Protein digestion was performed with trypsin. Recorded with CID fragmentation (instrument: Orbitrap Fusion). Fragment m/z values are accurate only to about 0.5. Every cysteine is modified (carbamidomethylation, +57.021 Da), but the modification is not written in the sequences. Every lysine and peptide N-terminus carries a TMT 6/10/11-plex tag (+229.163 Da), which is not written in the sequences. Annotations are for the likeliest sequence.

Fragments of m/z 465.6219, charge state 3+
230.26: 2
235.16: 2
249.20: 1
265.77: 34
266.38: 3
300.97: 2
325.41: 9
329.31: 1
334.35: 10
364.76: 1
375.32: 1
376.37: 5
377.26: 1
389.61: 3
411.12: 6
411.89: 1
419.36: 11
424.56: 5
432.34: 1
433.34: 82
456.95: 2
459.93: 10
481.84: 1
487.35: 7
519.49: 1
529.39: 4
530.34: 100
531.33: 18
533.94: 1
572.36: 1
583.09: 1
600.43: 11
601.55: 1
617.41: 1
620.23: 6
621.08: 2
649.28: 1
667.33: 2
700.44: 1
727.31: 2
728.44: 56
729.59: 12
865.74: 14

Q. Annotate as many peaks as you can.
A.
  376.37 y1 +K
  433.34 y2 +G
  530.34 y3 +P
  667.33 y4 +H
  334.35 y4++
  487.35 b3 +VTG
  600.43 b4 +I
  728.44 b5 +Q
  865.74 b6 +H
  325.41 y4-H2O++
  265.77 y3++ or y5+++
  459.93 parent-H2O+++
  377.26 y1 M+1
  531.33 y3 M+1
  601.55 b4 M+1
  729.59 b5 M+1

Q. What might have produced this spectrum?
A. VTGIQHPGK
Confidence: 0.99

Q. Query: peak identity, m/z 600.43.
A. m/z 600.43 is due to b4, that is, the first 4 residues (VTGI), charge 1+.

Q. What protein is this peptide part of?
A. T-complex protein 1 subunit delta (PAPYR_8727, A0ABQ8UA52), residues 355 to 363.

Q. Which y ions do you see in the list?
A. y1, y2, y3 and y4.